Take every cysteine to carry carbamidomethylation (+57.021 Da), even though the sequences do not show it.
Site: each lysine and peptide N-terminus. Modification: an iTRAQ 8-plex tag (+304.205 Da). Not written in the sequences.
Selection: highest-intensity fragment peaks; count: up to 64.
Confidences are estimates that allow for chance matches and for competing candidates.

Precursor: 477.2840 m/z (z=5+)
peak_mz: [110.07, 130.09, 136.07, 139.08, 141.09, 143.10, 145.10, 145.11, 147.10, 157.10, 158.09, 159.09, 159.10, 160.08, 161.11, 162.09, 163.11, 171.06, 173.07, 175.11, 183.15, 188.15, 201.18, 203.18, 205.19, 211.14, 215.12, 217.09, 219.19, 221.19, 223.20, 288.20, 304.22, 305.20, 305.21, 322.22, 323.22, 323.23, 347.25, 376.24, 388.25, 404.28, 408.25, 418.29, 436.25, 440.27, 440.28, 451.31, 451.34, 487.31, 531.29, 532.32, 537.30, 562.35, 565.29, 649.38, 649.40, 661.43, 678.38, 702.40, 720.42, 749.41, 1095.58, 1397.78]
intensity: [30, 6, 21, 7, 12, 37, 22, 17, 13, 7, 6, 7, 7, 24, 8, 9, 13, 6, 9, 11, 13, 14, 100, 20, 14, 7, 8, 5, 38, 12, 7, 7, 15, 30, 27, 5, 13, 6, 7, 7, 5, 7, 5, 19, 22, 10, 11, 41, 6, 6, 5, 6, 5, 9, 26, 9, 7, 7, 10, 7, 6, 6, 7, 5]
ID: MEIATKDPLNPIK - 90%
Molecular formula: C86[13C]21H184N25[15N]3O29S | Matched intensity: 18% | Cleavages seen: 7 of 12 | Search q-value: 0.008 | Stretches of unproven order: T5-D7, P8-L9, N10-I12
Peak labels:
tag ion 305.21
y4++ 388.25
a1 408.25
b1 436.25
y1 451.31
a2 537.30
b2 565.29
b3 678.38
b4 749.41
b7 1397.78

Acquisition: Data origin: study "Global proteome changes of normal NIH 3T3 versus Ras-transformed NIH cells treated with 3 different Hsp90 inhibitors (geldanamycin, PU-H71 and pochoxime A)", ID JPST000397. The sample was prepared from Mus musculus. Recorded for this sample: material: cultured fibroblast cells; time: 24 h treatment; medium: DMEM with 10% fetal bovine serum; mixed in run: normal NIH-3T3 and Ras-transformed NIH-3T3 cells treated with vehicle (DMSO), geldanamycin, PU-H71 or pochoxime A. Digestion was done with trypsin. The experiment used TripleTOF 5600 as its mass spectrometer.